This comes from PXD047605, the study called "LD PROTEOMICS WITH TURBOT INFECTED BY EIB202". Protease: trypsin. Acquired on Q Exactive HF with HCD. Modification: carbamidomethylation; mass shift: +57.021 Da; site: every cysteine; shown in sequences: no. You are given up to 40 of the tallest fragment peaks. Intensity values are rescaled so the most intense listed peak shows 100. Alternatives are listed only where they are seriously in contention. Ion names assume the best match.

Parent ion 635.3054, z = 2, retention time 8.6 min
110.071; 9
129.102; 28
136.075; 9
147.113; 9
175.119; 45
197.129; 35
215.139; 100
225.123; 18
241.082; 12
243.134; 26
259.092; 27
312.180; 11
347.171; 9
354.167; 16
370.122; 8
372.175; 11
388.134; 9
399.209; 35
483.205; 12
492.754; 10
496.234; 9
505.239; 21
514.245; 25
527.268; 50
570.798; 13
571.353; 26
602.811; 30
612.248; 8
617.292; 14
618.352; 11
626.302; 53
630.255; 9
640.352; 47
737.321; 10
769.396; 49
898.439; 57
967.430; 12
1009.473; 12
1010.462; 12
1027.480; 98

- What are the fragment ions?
  110.071 imm H, 175.119 y1+, 215.139 a2+, 225.123 b2-H2O+, 241.082 EE-H2O internal, 243.134 b2+, 259.092 EE internal, 312.180 y2+, 354.167 b3-H2O+, 370.122 EEE-H2O internal, 372.175 b3+, 388.134 EEE internal, 399.209 y3+, 483.205 b4-H2O+, 505.239 y8-H2O++, 514.245 y8++, 527.268 y4+, 612.248 b5-H2O+, 626.302 precursor-H2O++, 630.255 b5+, 640.352 y5+, 769.396 y6+, 898.439 y7+, 1009.473 y8-H2O+, 1010.462 y8-NH3+, 1027.480 y8+

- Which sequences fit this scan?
  EIEEEIQSHR
Confidence: 99%

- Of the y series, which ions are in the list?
  y1, y2, y3, y4, y5, y6, y7 and y8.

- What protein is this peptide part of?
  Spectrin beta chain (F2P81_008765, A0A6A4T577), residues 849 to 858 (shared; other genes: 2).